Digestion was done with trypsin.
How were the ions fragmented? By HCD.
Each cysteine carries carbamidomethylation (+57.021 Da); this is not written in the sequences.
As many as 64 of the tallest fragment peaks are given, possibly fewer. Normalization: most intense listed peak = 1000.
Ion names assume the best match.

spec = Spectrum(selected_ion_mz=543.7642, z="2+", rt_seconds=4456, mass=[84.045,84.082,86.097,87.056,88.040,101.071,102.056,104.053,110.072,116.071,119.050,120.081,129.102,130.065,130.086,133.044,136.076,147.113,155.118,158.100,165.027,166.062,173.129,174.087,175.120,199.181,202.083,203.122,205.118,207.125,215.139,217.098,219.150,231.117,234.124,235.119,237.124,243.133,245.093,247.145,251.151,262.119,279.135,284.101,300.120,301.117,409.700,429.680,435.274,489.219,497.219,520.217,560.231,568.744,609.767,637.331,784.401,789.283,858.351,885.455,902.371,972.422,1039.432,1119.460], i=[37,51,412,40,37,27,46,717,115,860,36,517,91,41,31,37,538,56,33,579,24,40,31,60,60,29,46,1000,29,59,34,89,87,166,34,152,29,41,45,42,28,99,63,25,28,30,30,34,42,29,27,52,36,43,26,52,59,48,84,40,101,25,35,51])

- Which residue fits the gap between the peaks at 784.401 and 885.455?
  The gap is 101.054, which matches threonine (T), residue mass 101.048.

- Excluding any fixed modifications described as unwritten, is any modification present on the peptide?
  Negative.

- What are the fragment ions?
  175.12 -> y(1) | 435.27 -> y(3) | 637.33 -> y(5) | 784.40 -> y(6) | 885.46 -> y(7) | 202.08 -> b(2) | 87.06 -> a(1) | 174.09 -> a(2) | 86.10 -> L/I immonium | 88.04 -> D immonium | 120.08 -> F immonium

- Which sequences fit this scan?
    NSTFSDIFR	good, 95%

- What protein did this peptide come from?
  Transketolase (TKT, A0A452QT96, Ursus americanus), residues 344 to 352 (not unique: other genes encoding it, 1).